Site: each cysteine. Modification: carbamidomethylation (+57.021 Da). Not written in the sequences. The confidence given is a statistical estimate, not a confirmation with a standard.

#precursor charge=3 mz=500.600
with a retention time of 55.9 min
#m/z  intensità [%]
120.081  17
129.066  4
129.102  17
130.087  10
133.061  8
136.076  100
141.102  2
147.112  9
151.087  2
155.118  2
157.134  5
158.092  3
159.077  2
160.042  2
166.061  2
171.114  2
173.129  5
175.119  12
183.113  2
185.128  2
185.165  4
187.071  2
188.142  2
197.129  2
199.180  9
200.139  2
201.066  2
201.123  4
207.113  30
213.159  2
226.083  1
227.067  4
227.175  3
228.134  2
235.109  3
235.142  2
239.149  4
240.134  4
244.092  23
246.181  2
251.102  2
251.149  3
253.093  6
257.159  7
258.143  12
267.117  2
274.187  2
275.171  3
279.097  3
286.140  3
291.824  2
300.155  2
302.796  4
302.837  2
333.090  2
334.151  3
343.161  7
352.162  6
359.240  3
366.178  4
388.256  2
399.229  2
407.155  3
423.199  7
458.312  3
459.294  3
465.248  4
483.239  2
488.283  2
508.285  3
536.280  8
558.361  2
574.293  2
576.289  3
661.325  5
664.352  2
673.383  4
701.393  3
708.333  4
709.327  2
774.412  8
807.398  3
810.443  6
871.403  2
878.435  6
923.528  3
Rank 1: AYDQVIHDVAIQK 0.99
Calculated monoisotopic mass: 1498.7780 Da | Share of listed intensity explained: 50% | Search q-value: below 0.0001 | Protein match: 1-deoxy-D-xylulose-5-phosphate synthase (dxs, B4EU31) | Protein positions: 399-411 | Residues the ladder does not order: A1-Y2, D3-V5
Fragment ions: y1-H2O = 129.10, y1-NH3 = 130.09, imm(Y) = 136.08, y1 = 147.11, a2 = 207.11, b2 = 235.11, y2-H2O = 257.16, y2-NH3 = 258.14, y2 = 275.17, int(DVA) = 286.14, int(DQV) = 343.16, int(HDV) = 352.16, int(IHD) = 366.18, y3 = 388.26, int(YDQ) = 407.16, int(HDVA) = 423.20, y4 = 459.29, int(VIHD) = 465.25, y5 = 558.36, y6 = 673.38, y7 = 810.44, y8 = 923.53

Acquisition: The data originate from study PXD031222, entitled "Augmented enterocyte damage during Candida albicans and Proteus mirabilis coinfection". Species in the dataset: Candida albicans and Proteus mirabilis HI4320. Sample details: strain: HI4320; medium: KBM cell culture medium; treatment: none (unconditioned medium); time: 5 h. Protease used: trypsin. Measurements were performed with Q Exactive HF as the instrument.